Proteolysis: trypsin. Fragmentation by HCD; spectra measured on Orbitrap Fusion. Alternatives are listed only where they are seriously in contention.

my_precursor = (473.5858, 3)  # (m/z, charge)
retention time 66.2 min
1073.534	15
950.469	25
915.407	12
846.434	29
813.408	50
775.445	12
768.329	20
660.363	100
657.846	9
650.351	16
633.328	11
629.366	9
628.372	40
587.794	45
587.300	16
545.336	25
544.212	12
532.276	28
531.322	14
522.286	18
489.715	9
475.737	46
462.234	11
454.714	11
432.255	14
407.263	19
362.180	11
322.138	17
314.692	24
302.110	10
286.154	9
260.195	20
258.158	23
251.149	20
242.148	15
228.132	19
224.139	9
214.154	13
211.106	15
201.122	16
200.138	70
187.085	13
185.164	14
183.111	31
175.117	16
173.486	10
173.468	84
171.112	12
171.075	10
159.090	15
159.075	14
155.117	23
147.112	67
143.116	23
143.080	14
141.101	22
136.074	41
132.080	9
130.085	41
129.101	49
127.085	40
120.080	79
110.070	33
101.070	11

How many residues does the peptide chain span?
11 residues long.

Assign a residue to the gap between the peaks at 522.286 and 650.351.
A difference of 128.065 is observed; it matches glutamine (Q), residue mass 128.059.

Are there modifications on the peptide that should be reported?
None.

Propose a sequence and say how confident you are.
  NLQLHYQDFLK (near certain)

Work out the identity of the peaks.
101.070: imm Q
110.070: imm H
120.080: imm F
129.101: y1-H2O
130.085: y1-NH3
136.074: imm Y
147.112: y1
200.138: a2
211.106: b2-NH3
214.154: int LQ-CO
228.132: b2
242.148: int LQ
251.149: int LH
260.195: y2
407.263: y3
475.737: y7++
522.286: y4
532.276: y8++
544.212: int HYQD
587.300: y9-H2O++
587.794: y9-NH3++
650.351: y5
813.408: y6
950.469: y7

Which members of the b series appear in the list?
b2.

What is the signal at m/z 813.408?
The ion observed at m/z 813.408 is y6. It represents the last 6 residues (YQDFLK), charge 1+.